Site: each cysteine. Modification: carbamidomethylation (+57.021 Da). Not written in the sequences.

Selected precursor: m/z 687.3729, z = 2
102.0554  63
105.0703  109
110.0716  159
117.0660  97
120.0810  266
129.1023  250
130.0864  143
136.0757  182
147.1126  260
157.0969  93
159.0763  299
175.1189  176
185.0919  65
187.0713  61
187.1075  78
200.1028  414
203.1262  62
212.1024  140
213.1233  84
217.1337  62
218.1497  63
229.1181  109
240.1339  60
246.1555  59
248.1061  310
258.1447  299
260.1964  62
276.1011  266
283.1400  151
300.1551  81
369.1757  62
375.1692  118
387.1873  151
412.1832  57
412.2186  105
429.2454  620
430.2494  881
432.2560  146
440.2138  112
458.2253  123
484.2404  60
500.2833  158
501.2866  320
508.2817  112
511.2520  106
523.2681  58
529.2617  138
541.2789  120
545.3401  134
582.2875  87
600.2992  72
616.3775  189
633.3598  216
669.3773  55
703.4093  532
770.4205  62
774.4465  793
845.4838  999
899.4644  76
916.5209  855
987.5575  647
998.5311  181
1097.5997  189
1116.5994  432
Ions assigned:
175.1189,y1 +R
246.1555,y2 +A
432.2560,y4 +SV
545.3401,y5 +I
616.3775,y6 +A
703.4093,y7 +S
774.4465,y8 +A
845.4838,y9 +A
916.5209,y10 +A
987.5575,y11 +A
1116.5994,y12 +E
159.0763,b2 +TG
258.1447,b3 +V
387.1873,b4 +E
458.2253,b5 +A
529.2617,b6 +A
600.2992,b7 +A
240.1339,b3-H2O
369.1757,b4-H2O
440.2138,b5-H2O
511.2520,b6-H2O
582.2875,b7-H2O
129.1023,int GV-CO
157.0969,int GV
187.1075,int SV
229.1181,int VE
300.1551,int VEA
102.0554,Imm-E
Plausible peptides:
1. TGVEAAAASAISVAR 99%
Modified residues: none
Error: +0.1 ppm
Intensity explained: 53%
Cleavages seen: 12 of 14
Protein match: Plasma protease C1 inhibitor (SERPING1, P05155)
Position in protein: 452-466
Protein's organism: Homo sapiens
Observed mass: 1372.731 Da

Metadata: Sample: Homo sapiens. Recorded for this sample: extract: depleted plasma, basic reversed-phase peptide fraction; fraction: 7. Tandem mass spectra were obtained by HCD.